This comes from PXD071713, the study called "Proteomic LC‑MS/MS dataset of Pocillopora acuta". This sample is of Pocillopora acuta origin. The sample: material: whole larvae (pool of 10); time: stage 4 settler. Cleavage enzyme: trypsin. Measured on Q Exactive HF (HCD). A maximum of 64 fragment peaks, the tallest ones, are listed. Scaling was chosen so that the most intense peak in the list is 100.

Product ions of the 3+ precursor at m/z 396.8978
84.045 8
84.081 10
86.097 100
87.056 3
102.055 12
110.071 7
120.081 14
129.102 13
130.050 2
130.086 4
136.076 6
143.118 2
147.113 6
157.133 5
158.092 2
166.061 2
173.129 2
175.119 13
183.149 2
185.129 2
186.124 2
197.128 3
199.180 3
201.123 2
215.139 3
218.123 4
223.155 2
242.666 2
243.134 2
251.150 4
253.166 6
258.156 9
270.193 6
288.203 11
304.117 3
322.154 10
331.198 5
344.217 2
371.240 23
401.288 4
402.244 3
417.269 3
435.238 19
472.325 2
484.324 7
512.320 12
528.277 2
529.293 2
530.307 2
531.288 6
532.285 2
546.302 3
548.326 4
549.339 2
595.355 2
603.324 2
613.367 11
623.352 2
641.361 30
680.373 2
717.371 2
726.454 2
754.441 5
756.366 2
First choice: IRLEEIIM(+15.99)R
Match probability: 99%
Mods: oxidation on M8; Molecular formula: C51H93N15O15S; Bond coverage: 6 of 8; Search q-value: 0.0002
Ion assignments: 84.045 Imm-E-H2O | 86.097 Imm-L/I | 102.055 Imm-E | 158.092 y1-NH3 | 175.119 y1 | 186.124 y3-CH4SO^2+ | 215.139 internal LE-CO | 218.123 y3^2+ | 243.134 internal LE | 253.166 b2-NH3 | 258.156 y2-CH4SO | 270.193 b2 | 322.154 y2 | 371.240 y3-CH4SO | 435.238 y3 | 484.324 a4 | 512.320 b4 | 528.277 internal RLEE | 529.293 y8-H2O^2+ | 548.326 y4 | 613.367 a5 | 623.352 b5-H2O | 641.361 b5 | 726.454 a6 | 754.441 b6